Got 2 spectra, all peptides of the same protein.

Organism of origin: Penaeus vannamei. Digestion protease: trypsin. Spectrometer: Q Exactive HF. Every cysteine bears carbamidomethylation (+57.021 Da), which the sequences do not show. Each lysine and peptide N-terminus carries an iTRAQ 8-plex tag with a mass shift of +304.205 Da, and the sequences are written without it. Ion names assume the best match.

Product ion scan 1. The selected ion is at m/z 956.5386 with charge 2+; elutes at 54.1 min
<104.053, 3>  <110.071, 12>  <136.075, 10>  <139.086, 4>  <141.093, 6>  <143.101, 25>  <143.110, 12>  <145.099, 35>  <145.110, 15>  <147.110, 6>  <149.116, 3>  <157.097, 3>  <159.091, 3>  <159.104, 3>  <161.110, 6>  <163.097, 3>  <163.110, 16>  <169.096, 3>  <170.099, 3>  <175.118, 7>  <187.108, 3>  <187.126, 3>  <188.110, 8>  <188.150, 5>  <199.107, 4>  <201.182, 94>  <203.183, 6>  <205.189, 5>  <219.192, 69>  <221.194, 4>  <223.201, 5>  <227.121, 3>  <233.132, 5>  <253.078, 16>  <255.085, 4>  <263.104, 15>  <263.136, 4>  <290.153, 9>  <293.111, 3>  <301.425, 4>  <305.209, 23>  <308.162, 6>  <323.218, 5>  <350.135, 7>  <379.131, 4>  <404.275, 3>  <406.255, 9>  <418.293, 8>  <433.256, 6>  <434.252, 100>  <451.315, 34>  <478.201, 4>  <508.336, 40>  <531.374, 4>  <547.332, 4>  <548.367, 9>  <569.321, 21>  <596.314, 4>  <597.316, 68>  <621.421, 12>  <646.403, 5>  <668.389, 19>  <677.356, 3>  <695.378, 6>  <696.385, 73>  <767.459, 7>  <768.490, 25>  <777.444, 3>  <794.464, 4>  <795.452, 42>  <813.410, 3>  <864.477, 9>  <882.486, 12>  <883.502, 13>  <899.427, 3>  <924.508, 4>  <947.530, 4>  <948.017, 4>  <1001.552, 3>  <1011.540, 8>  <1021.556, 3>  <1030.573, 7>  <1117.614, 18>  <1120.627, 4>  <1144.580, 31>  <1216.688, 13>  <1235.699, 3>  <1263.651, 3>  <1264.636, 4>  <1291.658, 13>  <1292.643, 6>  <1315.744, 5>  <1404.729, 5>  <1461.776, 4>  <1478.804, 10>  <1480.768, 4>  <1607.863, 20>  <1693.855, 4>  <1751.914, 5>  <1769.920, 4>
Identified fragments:
- 451.315: y1
- 508.336: y2
- 621.421: y3
- 768.490: y4
- 883.502: y5
- 1030.573: y6
- 1117.614: y7
- 1216.688: y8
- 1315.744: y9
- 1478.804: y10
- 434.252: b1
- 597.316: b2
- 696.385: b3
- 795.452: b4
- 882.486: b5
- 1144.580: b7
- 1291.658: b8
- 1404.729: b9
- 433.256: y5-H2O++
- 777.444: b4-H2O
- 864.477: b5-H2O
- 1011.540: b6-H2O
- 406.255: a1
- 569.321: a2
- 668.389: a3
- 767.459: a4
- 1263.651: a8
- 947.530: prec-H2O++
- 948.017: prec-NH3++
- 169.096: int. VS-H2O
- 187.108: int. VS
- 263.104: int. FD
- 263.136: int. YV
- 350.135: int. SFD
- 136.075: immonium Y
- 305.209: tag ion
Plausible peptides:
1. EYVVSFDFLGK (very high, 99%)

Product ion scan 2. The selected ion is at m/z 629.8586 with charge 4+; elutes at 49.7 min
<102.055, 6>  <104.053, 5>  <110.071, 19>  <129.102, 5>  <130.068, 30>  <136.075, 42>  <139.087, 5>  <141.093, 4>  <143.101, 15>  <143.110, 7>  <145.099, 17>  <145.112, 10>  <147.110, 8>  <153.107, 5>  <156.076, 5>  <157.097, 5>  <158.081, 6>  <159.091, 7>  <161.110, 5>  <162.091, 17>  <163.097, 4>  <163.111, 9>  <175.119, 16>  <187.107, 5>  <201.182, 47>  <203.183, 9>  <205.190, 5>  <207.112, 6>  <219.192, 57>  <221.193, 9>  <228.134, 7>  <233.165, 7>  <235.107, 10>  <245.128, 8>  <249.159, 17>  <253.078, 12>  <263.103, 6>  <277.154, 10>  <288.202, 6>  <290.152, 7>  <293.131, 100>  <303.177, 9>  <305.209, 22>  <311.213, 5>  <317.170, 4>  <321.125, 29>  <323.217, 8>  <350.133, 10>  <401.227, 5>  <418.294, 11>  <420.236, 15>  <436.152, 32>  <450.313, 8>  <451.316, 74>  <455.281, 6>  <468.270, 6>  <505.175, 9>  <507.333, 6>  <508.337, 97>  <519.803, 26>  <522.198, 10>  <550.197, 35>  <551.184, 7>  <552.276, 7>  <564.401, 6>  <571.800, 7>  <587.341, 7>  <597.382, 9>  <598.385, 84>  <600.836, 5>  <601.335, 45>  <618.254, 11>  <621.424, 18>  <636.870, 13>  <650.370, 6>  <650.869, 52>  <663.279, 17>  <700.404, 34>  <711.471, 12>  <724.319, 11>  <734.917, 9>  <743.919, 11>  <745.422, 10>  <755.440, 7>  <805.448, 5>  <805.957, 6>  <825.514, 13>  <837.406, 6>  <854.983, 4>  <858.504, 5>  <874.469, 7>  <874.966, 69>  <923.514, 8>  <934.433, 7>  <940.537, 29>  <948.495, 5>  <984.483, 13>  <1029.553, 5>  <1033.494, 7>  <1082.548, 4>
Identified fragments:
- 451.316: y1
- 508.337: y2
- 621.424: y3
- 311.213: y3++
- 420.236: b1
- 455.281: b3++
- 519.803: b4++
- 601.335: b5++
- 650.869: b6++
- 700.404: b7++
- 743.919: b8++
- 874.966: b10++
- 948.495: b11++
- 734.917: b8-H2O++
- 350.133: int. SFD
- 102.055: immonium E
- 136.075: immonium Y
- 305.209: tag ion
Plausible peptides:
1. DGKEYVVSFDFLGK (very high, 99%)

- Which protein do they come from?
  DNA topoisomerase I (C7M84_013307, A0A3R7LZ58).

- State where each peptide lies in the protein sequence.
  DGKEYVVSFDFLGK (456-469), EYVVSFDFLGK (459-469).

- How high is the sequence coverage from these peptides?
  Together they cover 14 out of 724 residues (2%).